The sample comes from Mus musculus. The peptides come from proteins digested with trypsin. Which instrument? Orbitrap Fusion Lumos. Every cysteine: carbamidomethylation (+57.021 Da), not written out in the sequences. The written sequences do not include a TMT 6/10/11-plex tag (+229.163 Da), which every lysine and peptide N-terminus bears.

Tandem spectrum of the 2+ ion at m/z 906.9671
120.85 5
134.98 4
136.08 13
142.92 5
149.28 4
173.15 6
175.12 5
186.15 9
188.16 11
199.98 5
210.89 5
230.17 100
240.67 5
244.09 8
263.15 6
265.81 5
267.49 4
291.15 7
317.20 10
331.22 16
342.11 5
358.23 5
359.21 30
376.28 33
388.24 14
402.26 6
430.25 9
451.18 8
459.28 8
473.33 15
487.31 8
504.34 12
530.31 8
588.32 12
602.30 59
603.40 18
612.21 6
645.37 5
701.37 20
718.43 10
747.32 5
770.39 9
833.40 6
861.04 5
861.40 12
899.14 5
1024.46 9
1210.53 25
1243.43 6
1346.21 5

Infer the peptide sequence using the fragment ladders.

Since the precursor at m/z 906.9671 has charge 2+, its neutral mass is 1811.920 Da.

y series, C-terminal end first, starting from the mass of water plus a proton (19.018):
y1 376.28: +357.26 = K(+229.16)
y2 504.34: +128.06 = Q
y3 603.40: +99.06 = V
y4 718.43: +115.03 = D
Remainder from the last y ion to MH+: 1094.50 = residues not identified by this step

b-ion ladder, read starting at the N-terminus, from a single proton (1.007):
b1 359.21: +358.20 = E with the terminal +229.16
b2 430.25: +71.04 = A
b4 602.30: +172.05 = a mass that would fit D + G
b5 701.37: +99.07 = V
b6 861.40: +160.03 = C(+57.02)
b7 1024.46: +163.06 = Y
b(n) 1210.53: +186.07 = a mass that would fit W, or A + D, or E + G
The whole peptide (MH+ - H2O) lies 584.39 above the last b ion, matching residues not identified by this step

The complement of y 718.43 lies 71.04 from b 1024.46: A

That gives EA[172.05]VCYADVQK; these steps do not settle the rest.

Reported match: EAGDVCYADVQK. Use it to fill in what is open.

Gap 172.05 -> GD (172.048)
The peptide's calculated mass is 1811.913 Da.

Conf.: 99%
Annotated peaks:
* 230.17 = cleaved tag
* 602.30 = b4
* 376.28 = y1
* 359.21 = b1
* 1210.53 = b9
* 701.37 = b5
* 603.40 = y3
* 331.22 = a1
* 136.08 = immonium Y
* 861.40 = b6
* 504.34 = y2
* 718.43 = y4
* 1024.46 = b7
* 430.25 = b2
* 487.31 = y2-NH3
* 244.09 = int AGD
* 459.28 = a3
* 833.40 = a6
* 402.26 = a2